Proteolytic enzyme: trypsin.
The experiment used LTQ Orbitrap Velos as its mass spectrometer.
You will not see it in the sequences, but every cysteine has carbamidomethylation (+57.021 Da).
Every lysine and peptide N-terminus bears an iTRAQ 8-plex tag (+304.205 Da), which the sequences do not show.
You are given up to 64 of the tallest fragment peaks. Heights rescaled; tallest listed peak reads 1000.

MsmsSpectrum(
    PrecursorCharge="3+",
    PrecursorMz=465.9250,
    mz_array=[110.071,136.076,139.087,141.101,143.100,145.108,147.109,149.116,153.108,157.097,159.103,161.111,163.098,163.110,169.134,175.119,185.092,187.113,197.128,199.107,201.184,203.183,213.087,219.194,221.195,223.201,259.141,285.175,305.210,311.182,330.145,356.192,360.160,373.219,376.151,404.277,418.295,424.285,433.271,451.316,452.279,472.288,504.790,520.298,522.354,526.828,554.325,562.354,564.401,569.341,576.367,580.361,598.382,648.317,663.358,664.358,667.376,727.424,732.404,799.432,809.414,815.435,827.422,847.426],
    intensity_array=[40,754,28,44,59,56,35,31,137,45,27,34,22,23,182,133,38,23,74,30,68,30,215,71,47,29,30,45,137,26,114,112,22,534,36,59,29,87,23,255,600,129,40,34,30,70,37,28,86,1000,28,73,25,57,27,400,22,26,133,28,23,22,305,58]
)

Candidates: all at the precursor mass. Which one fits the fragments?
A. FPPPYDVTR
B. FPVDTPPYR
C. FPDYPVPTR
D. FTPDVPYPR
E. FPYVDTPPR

The peptide is FPDYPVPTR (C).

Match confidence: 99%
Fragment annotation:
| m/z | ion |
|---|---|
| 175.12 | y1 |
| 373.22 | y3 |
| 187.11 | y3(2+) |
| 472.29 | y4 |
| 569.34 | y5 |
| 285.18 | y5(2+) |
| 732.40 | y6 |
| 847.43 | y7 |
| 452.28 | b1 |
| 664.36 | b3 |
| 827.42 | b4 |
| 259.14 | y2-NH3 |
| 356.19 | y3-NH3 |
| 809.41 | b4-H2O |
| 424.29 | a1 |
| 799.43 | a4 |
| 169.13 | internal-PV-CO |
| 185.09 | internal-PD-CO |
| 197.13 | internal-PV |
| 199.11 | internal-PT |
| 213.09 | internal-PD |
| 376.15 | internal-PDY |
| 136.08 | Y immonium |
| 305.21 | cleaved tag |